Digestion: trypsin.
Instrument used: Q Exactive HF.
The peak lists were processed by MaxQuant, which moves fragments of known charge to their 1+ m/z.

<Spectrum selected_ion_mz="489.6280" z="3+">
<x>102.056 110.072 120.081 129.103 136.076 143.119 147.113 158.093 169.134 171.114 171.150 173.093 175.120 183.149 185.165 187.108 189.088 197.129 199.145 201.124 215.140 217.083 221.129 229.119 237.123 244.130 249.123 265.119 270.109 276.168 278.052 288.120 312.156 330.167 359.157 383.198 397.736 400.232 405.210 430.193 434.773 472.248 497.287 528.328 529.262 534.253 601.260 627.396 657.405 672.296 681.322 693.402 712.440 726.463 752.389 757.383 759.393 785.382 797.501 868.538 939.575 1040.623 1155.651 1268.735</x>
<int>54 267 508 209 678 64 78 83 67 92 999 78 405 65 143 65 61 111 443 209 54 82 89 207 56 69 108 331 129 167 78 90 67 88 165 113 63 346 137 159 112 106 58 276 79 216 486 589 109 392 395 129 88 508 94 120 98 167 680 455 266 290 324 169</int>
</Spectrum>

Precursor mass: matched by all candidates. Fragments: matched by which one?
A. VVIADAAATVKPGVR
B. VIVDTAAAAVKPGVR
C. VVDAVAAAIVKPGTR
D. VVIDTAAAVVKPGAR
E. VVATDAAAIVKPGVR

D. Matched fragment ions of the b and y series: 4 for A, 8 for B, 5 for C, 13 for D and 3 for E.

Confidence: 0.99
Peak assignments: 143.119: internal AV-CO, 158.093: y1-NH3, 171.114: internal AV, 171.150: a2, 173.093: internal TA, 175.120: y1, 189.088: internal DT-CO, 199.145: b2, 201.124: internal ID-CO, 217.083: internal DT, 229.119: internal ID, 244.130: internal TAA, 270.109: internal DTA-H2O, 288.120: internal DTA, 312.156: internal IDT-H2O, 330.167: internal IDT, 359.157: internal DTAA, 400.232: y4, 434.773: y9++, 528.328: y5, 627.396: y6, 726.463: y7, 797.501: y8, 868.538: y9, 939.575: y10, 1040.623: y11, 1155.651: y12, 1268.735: y13